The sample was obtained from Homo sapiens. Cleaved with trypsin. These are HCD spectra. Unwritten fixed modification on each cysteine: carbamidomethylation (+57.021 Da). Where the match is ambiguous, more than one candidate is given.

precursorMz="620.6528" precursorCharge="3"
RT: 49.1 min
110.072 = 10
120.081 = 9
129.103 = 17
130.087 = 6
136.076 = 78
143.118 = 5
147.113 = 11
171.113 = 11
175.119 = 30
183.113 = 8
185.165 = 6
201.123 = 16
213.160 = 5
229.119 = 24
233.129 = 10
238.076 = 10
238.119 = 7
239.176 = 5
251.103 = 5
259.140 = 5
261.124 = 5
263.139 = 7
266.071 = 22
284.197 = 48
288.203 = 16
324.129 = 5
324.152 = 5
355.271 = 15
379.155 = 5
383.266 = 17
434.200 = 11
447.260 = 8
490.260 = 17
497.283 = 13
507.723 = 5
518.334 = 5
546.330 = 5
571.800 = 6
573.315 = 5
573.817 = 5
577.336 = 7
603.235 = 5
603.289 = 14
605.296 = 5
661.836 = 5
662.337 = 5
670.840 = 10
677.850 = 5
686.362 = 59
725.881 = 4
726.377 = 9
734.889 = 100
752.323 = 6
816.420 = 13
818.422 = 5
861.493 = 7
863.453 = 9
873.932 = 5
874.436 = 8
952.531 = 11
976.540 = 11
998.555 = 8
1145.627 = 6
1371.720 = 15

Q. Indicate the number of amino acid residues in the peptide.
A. Length: 15 residues.

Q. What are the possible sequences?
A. IDYPPEFHQRPGYLK
Match probability: 0.99
Close rivals: nothing close

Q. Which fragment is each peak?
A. 110.07: immonium H, 120.08: immonium F, 129.10: y1-H2O, 130.09: y1-NH3, 136.08: immonium Y, 147.11: y1, 201.12: a2, 229.12: b2, 233.13: int YP-CO, 261.12: int YP, 490.26: y12+++, 573.32: y9++, 573.82: y9++ isotope, 577.34: y5, 677.85: y11-NH3++, 686.36: y11++, 725.88: y12-H2O++, 726.38: y12-NH3++, 734.89: y12++, 816.42: y13++, 861.49: y7, 873.93: y14++, 874.44: y14++ isotope, 998.56: y8, 1145.63: y9, 1371.72: y11